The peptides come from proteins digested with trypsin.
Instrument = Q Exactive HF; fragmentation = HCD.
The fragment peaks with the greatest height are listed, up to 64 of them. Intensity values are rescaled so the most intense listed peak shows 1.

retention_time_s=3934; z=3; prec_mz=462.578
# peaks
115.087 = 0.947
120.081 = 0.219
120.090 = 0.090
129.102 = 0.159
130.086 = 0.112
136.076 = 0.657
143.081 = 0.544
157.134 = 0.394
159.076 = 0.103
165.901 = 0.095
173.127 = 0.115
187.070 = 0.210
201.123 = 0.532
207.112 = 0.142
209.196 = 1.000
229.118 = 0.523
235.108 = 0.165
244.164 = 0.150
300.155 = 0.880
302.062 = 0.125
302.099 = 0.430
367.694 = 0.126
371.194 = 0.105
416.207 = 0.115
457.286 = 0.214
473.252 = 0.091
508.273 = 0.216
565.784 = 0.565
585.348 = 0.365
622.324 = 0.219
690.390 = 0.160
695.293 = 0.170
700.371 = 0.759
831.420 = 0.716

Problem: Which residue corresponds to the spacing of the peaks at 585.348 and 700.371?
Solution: A difference of 115.023 is observed; it matches aspartate (D), residue mass 115.027.

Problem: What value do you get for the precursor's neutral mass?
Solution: Taking the proton mass 1.00728 off the m/z and then multiplying by 3 gives 1384.712 Da.

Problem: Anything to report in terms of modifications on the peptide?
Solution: No, nothing to report.

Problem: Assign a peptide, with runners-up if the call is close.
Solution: AALDALMDQGRPK - confident

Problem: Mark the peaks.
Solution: 244.164 y2 | 457.286 y4 | 585.348 y5 | 700.371 y6 | 831.420 y7 | 416.207 y7 2+ | 508.273 y9 2+ | 565.784 y10 2+ | 622.324 y11 2+ | 143.081 b2 | 371.194 b4 | 129.102 y1-H2O | 130.086 y1-NH3 | 115.087 a2 | 159.076 internal-DA-CO | 187.070 internal-DA | 201.123 internal-LD-CO | 229.118 internal-LD | 300.155 internal-ALD